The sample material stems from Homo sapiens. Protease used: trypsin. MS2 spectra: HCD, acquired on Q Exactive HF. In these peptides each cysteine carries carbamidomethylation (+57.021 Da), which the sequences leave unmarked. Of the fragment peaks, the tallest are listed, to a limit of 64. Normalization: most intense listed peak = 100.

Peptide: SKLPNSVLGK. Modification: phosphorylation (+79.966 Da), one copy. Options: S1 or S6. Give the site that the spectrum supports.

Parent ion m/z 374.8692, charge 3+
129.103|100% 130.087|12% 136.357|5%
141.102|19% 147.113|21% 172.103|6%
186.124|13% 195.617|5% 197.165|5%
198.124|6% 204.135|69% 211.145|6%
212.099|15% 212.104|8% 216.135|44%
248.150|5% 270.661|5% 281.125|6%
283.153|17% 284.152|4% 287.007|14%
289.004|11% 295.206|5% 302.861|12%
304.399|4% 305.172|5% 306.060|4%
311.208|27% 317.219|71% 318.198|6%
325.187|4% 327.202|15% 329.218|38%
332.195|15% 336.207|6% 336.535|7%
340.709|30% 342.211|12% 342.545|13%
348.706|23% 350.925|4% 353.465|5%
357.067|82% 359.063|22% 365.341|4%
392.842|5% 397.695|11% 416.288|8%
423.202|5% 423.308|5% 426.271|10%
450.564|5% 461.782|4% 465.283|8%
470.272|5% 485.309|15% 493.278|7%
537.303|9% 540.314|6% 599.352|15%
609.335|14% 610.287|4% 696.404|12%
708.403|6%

Take b2 at 216.135, b3 at 329.218 and y7 2+ at 397.695: this evidence fits S6 and not S1. Site = S6; peptide = SKLPNS(ph)VLGK.

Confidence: 0.99
Fragment matches:
129.103 y1-H2O
130.087 y1-NH3
147.113 y1
186.124 y2-H2O
198.124 b2-H2O
204.135 y2
211.145 int. LP
212.104 int. PN
216.135 b2
270.661 b5 2+
305.172 b6-H3PO4 2+
311.208 b3-H2O
317.219 y3
325.187 int. LPN
329.218 b3
342.211 p-H3PO4 3+
342.545 p-H3PO4 3+ isotope
348.706 y7-H3PO4 2+
397.695 y7 2+
416.288 y4
426.271 b4
485.309 y5-H3PO4
540.314 b5
599.352 y6-H3PO4
609.335 b6-H3PO4
696.404 y7-H3PO4
708.403 b7-H3PO4